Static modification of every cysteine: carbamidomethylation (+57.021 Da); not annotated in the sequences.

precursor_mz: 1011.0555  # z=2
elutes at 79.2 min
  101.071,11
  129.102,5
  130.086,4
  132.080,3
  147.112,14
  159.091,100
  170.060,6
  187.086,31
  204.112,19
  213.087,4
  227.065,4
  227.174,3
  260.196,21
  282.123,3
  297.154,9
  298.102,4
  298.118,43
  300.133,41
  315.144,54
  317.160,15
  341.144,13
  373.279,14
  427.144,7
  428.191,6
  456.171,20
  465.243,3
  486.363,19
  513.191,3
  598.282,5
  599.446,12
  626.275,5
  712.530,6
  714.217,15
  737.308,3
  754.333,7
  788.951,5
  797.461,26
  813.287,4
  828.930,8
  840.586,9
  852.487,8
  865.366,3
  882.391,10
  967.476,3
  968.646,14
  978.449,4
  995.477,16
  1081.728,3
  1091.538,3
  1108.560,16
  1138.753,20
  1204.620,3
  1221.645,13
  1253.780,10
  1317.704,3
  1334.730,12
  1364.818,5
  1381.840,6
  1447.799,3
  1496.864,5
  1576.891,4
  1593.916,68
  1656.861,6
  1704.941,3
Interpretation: [Acetyl]-AWQPDQDGLQQIILLLK
Estimated confidence: 0.99
Elemental formula: C93H149N23O27 | Calculated monoisotopic mass: 2020.0993 Da | Bonds covered: 15 of 16 | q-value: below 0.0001 | Protein match: Transportin-1-like (LOC116300679, A0A6P8IFD4) | Residues: 2-18 | Observed mass: 2020.096 Da | Order not shown by the fragments: A1-W2
Assigned peaks:
147.112,y1
260.196,y2
373.279,y3
486.363,y4
599.446,y5
712.530,y6
840.586,y7
968.646,y8
1081.728,y9
1138.753,y10
1253.780,y11
1381.840,y12
1496.864,y13
1593.916,y14
797.461,y14++
300.133,b2
428.191,b3
129.102,y1-H2O
130.086,y1-NH3
1364.818,y12-NH3
1576.891,y14-NH3
788.951,y14-NH3++
1704.941,y15-NH3
852.487,y15-H2O++
282.123,b2-H2O
213.087,PD internal
227.174,II internal
315.144,WQ internal
341.144,QPD internal
456.171,PDQD internal
513.191,PDQDG internal
626.275,PDQDGL internal
101.071,imm(Q)
159.091,imm(W)

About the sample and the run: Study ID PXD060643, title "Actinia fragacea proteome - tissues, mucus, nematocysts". Species of origin: Actinia fragacea. Sample conditions: material: nematocysts; extract: SDT buffer protein extract, trypsin digest. Proteolysis: trypsin. Spectra were acquired on Q Exactive HF.